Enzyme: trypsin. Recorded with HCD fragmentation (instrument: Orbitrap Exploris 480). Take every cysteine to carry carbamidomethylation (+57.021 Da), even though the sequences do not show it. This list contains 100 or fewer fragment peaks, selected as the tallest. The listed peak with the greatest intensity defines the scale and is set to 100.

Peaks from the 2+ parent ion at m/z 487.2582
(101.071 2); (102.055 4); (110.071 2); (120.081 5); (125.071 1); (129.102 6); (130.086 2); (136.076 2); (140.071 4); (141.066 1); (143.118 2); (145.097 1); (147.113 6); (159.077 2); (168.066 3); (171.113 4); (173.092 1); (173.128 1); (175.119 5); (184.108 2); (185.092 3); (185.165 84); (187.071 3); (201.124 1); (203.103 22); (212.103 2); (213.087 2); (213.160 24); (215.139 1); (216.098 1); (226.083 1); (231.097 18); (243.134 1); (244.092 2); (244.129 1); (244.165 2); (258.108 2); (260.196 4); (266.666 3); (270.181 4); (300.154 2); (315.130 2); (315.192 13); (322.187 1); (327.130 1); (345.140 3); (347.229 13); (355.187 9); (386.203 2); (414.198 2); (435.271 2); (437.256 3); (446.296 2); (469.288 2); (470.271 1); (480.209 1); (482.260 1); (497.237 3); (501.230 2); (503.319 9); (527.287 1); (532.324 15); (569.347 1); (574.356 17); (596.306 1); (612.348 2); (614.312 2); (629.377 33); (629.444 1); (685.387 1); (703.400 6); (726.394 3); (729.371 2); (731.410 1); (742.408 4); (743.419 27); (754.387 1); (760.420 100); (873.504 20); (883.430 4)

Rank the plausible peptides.
TENPPLFR - almost certain, 99%

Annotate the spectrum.
immonium E 102.055; immonium F 120.081; y1 175.119; a2 203.103; b2-H2O 213.087; b2 231.097; y4++ 266.666; y5++ 315.192; y2 322.187; b3-H2O 327.130; b3 345.140; y3 435.271; y4 532.324; y5-NH3 612.348; y5 629.377; y6-NH3 726.394; y6 743.419

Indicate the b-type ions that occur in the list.
b2 and b3.